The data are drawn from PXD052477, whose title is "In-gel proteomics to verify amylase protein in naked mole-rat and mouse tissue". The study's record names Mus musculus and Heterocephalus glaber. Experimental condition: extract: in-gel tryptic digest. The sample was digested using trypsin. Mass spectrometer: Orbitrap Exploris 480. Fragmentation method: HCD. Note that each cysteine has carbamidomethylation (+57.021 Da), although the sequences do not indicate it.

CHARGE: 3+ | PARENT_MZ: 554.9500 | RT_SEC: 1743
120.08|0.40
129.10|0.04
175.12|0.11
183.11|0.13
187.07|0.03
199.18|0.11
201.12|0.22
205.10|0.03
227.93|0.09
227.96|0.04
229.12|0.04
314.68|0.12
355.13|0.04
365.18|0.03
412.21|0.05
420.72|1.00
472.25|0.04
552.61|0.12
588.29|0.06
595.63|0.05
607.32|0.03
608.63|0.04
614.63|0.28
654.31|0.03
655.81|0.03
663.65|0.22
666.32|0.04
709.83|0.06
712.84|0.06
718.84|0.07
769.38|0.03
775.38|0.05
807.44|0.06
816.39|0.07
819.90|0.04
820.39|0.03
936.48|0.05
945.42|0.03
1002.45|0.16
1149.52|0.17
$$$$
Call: IIEDQQESLNKW[+31.9898]K (40%); something else (60%)
Neutral mass: 1661.828 Da
Identified fragments: 129.10 y1-H2O | 199.18 a2 | 365.18 y2 | 588.29 y9-NH3²⁺ | 607.32 y4 | 654.31 y10²⁺ | 709.83 y11-H2O²⁺ | 718.84 y11²⁺ | 775.38 y12²⁺ | 807.44 y6 | 936.48 y7